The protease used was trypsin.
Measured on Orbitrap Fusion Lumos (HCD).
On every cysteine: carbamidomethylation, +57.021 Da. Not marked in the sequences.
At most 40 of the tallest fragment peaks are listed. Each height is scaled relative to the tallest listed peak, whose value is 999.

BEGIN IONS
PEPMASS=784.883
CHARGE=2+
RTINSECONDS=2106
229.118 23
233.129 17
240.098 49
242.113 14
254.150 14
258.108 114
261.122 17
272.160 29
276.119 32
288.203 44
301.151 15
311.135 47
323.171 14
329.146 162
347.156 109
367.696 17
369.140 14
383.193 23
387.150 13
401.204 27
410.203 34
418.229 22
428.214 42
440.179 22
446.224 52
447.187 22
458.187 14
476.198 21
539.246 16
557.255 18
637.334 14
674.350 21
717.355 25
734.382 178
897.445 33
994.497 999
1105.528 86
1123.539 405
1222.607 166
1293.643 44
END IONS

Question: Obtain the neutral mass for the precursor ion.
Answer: Applying (m/z − 1.00728) × 2 yields 1567.751 Da.

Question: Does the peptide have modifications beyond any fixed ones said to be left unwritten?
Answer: None to report.

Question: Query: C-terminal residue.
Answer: That is arginine (R).

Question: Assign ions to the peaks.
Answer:
ion	m/z
y2 +LR	288.20
y5 +GYE	637.33
y6 +P	734.38
y7 +Y	897.45
y8 +P	994.50
y9 +E	1123.54
y10 +V	1222.61
y11 +A	1293.64
b3 +SST	276.12
b4 +A	347.16
b5 +V	446.22
y6-17	717.36
y9-18	1105.53
b3-18	258.11
b4-18	329.15
b5-18	428.21
b6-18	557.26
a5	418.23
int. VE	229.12
int. PY-28	233.13
int. TAV-18	254.15
int. PY	261.12
int. TAV	272.16
int. TAVE	401.20
int. PGYE	447.19

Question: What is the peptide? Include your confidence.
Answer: SSTAVEPYPGYELR 0.99

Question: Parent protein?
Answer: NADH-ubiquinone oxidoreductase-like protein (CTHT_0046020, G0S9I6, Chaetomium thermophilum), residues 45 to 58.

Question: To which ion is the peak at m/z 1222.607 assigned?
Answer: At m/z 1222.607 the ion is y10, which denotes the last 10 residues (VEPYPGYELR), charge 1+.